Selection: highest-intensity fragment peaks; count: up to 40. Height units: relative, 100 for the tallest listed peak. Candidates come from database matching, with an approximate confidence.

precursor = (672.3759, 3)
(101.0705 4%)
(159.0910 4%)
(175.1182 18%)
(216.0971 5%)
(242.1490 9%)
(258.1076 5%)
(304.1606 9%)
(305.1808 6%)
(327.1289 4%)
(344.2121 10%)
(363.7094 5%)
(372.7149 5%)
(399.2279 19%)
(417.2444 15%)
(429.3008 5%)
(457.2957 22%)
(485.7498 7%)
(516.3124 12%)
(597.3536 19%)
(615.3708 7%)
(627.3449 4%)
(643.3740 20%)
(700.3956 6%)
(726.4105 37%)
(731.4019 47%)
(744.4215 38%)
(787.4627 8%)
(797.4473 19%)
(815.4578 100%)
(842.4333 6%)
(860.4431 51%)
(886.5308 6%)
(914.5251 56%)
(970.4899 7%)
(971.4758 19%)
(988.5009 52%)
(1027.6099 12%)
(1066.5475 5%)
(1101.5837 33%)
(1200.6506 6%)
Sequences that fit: {"[TMT6plex]-NLWTAVLQESQVLER": 0.99}
Modifications: a TMT 6/10/11-plex tag on the N-terminus; Molecular formula: C87[13C]4H148N23[15N]O27; Error: +0.4 ppm; Bonds covered: 13 of 14; Measured neutral mass: 2014.106 Da
Peak identities:
175.1182  y1
304.1606  y2
417.2444  y3
516.3124  y4
731.4019  y6
860.4431  y7
988.5009  y8
1101.5837  y9
1200.6506  y10
344.2121  b1
457.2957  b2
643.3740  b3
744.4215  b4
815.4578  b5
914.5251  b6
1027.6099  b7
627.3449  y5-NH3
842.4333  y7-H2O
970.4899  y8-H2O
971.4758  y8-NH3
485.7498  y8-H2O^2
726.4105  b4-H2O
797.4473  b5-H2O
429.3008  a2
787.4627  a5
886.5308  a6
216.0971  internal-SQ
242.1490  internal-LQ
258.1076  internal-QE
101.0705  Q immonium
159.0910  W immonium

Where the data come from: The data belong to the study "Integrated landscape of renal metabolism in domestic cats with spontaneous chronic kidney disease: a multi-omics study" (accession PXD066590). In terms of species, the sample is from Felis catus. Sample conditions: material: kidney cortex. Digestion was done with trypsin. Acquired on Orbitrap Fusion Lumos.